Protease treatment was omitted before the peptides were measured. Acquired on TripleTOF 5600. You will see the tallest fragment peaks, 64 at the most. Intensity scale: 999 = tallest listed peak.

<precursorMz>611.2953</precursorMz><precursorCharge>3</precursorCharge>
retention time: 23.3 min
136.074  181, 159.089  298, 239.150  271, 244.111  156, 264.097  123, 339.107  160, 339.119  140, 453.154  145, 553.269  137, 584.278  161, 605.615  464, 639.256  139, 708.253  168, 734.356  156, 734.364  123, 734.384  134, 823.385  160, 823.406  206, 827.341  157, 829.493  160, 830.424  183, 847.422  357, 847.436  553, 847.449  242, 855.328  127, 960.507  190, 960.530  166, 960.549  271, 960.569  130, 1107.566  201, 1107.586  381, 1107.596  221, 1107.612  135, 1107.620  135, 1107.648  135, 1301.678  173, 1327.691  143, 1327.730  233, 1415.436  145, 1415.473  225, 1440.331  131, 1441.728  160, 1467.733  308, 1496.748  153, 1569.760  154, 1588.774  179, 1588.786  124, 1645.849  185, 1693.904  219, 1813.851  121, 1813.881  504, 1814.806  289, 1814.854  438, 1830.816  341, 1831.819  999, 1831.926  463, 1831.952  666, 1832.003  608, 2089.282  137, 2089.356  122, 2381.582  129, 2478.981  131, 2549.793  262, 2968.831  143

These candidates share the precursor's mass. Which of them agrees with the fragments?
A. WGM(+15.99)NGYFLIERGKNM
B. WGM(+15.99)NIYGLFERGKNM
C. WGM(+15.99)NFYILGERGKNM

WGM(+15.99)NGYFLIERGKNM, choice A. The counts of b and y ions that match are 10 for A, 7 for B and 7 for C.

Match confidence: 99%
Peak identities: 136.074 imm. Y, 159.089 imm. W, 244.111 b2, 264.097 y2, 605.615 precursor-17(3+), 708.253 b6-17, 734.364 y6, 823.385 y14(2+), 830.424 y7-17, 847.449 y7, 855.328 b7-17, 960.530 y8, 1107.596 y9, 1327.691 y11, 1441.728 y12, 1588.774 y13